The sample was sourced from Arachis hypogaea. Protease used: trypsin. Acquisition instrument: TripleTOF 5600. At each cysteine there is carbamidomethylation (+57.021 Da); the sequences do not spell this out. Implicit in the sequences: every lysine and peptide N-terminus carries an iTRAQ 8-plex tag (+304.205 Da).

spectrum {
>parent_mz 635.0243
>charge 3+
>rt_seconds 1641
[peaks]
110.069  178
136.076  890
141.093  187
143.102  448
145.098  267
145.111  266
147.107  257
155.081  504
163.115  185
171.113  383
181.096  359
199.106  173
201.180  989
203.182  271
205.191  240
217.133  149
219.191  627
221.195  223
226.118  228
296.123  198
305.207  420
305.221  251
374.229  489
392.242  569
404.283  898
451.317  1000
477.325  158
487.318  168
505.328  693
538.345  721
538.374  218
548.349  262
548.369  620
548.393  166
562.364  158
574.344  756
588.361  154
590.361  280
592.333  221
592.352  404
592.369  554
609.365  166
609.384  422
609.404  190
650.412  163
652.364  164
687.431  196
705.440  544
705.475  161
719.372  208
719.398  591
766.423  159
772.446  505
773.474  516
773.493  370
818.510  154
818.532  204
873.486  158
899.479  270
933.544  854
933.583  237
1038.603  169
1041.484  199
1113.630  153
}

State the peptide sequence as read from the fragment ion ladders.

From precursor m/z 635.0243 and charge 3+, the neutral mass comes to 1902.051 Da.

Series: y; read from: C-terminus; start: water plus a proton (19.018):
y1 451.317: +432.299 = K(+304.21)
y2 538.345: +87.028 = S
y3 609.384: +71.039 = A
y4 772.446: +163.062 = Y
y5 873.486: +101.040 = T
What is left from the last y ion to MH+: 1029.57 = a stretch of undetermined residues

b series read N-terminus first; origin at a proton (1.007):
b1 392.242: +391.235 = S with the terminal +304.21
b2 505.328: +113.086 = L/I
b3 592.369: +87.041 = S
b4 705.440: +113.071 = L/I
b5 818.532: +113.092 = L/I
b6 933.544: +115.012 = D

Joining the ladders at b 933.544 and y 873.486: 97.04 = P

The match is SLSLLDPTYASK (calculated mass 1902.092 Da). The mass differences alone cannot distinguish L from I.

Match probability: 0.99
Fragment matches: 451.317 = y1, 136.076 = immonium Y, 933.544 = b6, 574.344 = b3-18, 538.345 = y2, 505.328 = b2, 392.242 = b1, 592.369 = b3, 705.440 = b4, 772.446 = y4, 609.384 = y3, 818.532 = b5, 687.431 = b4-18, 487.318 = b2-18, 477.325 = a2, 873.486 = y5, 1113.630 = b8-18